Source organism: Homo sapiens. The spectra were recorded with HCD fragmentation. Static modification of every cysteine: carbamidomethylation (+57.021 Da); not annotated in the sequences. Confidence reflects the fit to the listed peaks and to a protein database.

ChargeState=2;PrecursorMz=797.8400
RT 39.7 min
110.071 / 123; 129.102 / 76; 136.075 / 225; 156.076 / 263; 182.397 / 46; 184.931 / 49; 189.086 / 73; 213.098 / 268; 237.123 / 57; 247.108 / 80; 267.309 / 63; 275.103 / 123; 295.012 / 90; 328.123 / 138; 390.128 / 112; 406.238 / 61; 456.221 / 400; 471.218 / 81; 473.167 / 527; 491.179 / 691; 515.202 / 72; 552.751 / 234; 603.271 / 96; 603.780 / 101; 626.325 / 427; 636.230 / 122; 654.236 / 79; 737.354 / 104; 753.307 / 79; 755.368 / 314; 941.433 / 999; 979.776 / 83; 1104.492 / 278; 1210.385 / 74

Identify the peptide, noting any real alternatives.
[-17.0265]-QYDTYGEEGLKDGH (0.99)

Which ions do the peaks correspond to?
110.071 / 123 imm H; 129.102 / 76 unassigned; 136.075 / 225 imm Y; 156.076 / 263 y1; 182.397 / 46 unassigned; 184.931 / 49 unassigned; 189.086 / 73 unassigned; 213.098 / 268 y2; 237.123 / 57 unassigned; 247.108 / 80 a2; 267.309 / 63 unassigned; 275.103 / 123 b2; 295.012 / 90 unassigned; 328.123 / 138 y3; 390.128 / 112 b3; 406.238 / 61 unassigned; 456.221 / 400 y4; 471.218 / 81 y9^2+; 473.167 / 527 b4-H2O; 491.179 / 691 b4; 515.202 / 72 unassigned; 552.751 / 234 y10^2+; 603.271 / 96 y11^2+; 603.780 / 101 unassigned; 626.325 / 427 y6; 636.230 / 122 b5-H2O; 654.236 / 79 b5; 737.354 / 104 y7-H2O; 753.307 / 79 unassigned; 755.368 / 314 y7; 941.433 / 999 y9; 979.776 / 83 unassigned; 1104.492 / 278 y10; 1210.385 / 74 unassigned

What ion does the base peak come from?
m/z 941.433 is due to y9, that is, the last 9 residues (GEEGLKDGH), charge 1+.

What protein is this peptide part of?
DnaJ homolog subfamily B member 11 (DNAJB11, Q9UBS4), residues 85 to 98.

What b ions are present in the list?
b2, b3, b4 and b5.

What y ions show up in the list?
y1, y2, y3, y4, y6, y7, y9, y10 and y11.